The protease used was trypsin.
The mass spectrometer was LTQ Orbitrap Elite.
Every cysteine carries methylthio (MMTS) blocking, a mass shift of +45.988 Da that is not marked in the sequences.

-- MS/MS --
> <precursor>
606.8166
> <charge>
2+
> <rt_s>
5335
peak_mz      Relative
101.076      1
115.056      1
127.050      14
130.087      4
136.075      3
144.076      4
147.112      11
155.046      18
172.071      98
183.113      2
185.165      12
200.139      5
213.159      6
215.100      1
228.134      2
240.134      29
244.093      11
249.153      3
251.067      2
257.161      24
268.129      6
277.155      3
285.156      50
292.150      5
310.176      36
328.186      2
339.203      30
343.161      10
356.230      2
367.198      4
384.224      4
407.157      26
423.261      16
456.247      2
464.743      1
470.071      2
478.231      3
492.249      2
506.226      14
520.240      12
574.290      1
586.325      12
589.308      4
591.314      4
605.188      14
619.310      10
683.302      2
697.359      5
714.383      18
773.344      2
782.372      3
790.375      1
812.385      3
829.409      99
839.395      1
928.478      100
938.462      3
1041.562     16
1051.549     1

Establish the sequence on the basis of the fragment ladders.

Precursor: m/z 606.8166; charge: 2+; neutral mass: 1211.619 Da.

y series (read from the C-terminus; start 19.018, water plus a proton):
y1 147.112: +128.094 = K
y2 310.176: +163.064 = Y
y3 423.261: +113.085 = L/I
y4 586.325: +163.064 = Y
y5 714.383: +128.058 = Q
y6 829.409: +115.026 = D
y7 928.478: +99.069 = V
y8 1041.562: +113.084 = L/I
From the last y ion to the intact peptide (MH+): 171.06 = a mass that would fit G + N

Take a proton (1.007) as the start and read the b series from the N-terminus:
b2 172.071: +171.064 = a mass that would fit G + N
b3 285.156: +113.085 = L/I
b4 384.224: +99.068 = V
b? 790.375: +406.151 = a gap of unknown composition
From the last b ion to the whole peptide (MH+ - H2O): 404.24 = a gap of unknown composition

Partial sequence: {171.064}LVDQYLYK. I and L are not distinguished.

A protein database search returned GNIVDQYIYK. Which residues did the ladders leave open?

GN accounts for the 171.064 gap (calc. 171.064).
Its calculated mass is 1211.619 Da, and the precursor gives 1211.619.

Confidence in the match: 99%
Annotated peaks: y(7) (928.48); y(6) (829.41); b(2) (172.07); b(3) (285.16); y(2) (310.18); int. DQY (407.16); a(3) (257.16); b(2)-17 (155.05); y(5) (714.38); y(8) (1041.56); y(3) (423.26); int. VDQY (506.23); y(4) (586.33); int. DQYI (520.24); int. IV-28 (185.17); y(1) (147.11); int. DQ (244.09); int. VDQ (343.16); b(3)-17 (268.13); int. IV (213.16); int. NI-28 (200.14); y(5)-17 (697.36); a(2) (144.08); y(1)-17 (130.09); b(4)-17 (367.20); b(4) (384.22); y(6)-17 (812.39); immonium Y (136.08); int. YI (277.16); int. NI (228.13); a(4) (356.23); int. IVDQ (456.25); b(7)-17 (773.34); int. IVD (328.19); b(7) (790.38); y(7)^2 (464.74)